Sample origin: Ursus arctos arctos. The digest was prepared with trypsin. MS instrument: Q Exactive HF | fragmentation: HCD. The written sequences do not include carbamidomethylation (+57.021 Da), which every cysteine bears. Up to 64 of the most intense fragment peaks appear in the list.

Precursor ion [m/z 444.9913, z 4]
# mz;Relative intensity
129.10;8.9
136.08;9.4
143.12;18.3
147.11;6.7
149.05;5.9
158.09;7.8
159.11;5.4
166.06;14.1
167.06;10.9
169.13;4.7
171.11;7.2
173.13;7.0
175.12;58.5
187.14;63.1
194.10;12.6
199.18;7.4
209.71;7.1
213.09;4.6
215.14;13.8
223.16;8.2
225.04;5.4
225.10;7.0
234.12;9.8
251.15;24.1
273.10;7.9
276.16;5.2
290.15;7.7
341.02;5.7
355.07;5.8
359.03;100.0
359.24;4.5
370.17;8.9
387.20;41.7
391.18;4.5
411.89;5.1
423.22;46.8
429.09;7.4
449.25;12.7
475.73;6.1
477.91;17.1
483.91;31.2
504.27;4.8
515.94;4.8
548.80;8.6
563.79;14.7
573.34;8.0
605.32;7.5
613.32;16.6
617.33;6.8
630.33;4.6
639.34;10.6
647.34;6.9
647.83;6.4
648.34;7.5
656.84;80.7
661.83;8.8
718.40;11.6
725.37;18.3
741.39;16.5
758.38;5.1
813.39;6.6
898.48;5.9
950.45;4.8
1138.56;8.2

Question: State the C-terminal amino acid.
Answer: It is arginine (R).

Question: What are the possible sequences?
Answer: TIIYSTSNRPSGIPDR
Confidence: 90%
Lower-ranked matches: nothing close

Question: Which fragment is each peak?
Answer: imm. Y = 136.08, y1-NH3 = 158.09, y1 = 175.12, a2 = 187.14, y3++ = 194.10, b2 = 215.14, y2 = 290.15, y3-NH3 = 370.17, y3 = 387.20, y8++ = 449.25, y13+++ = 483.91, b12-H2O++ = 630.33, b12++ = 639.34, y13++ = 725.37, y7 = 741.39
Apparently also in the isolation window: AVLTIDEK (2+), giving y1 = 147.11, b2 = 171.11, y2 = 276.16, y3 = 391.18, y4 = 504.27, y5 = 605.32, y6 = 718.40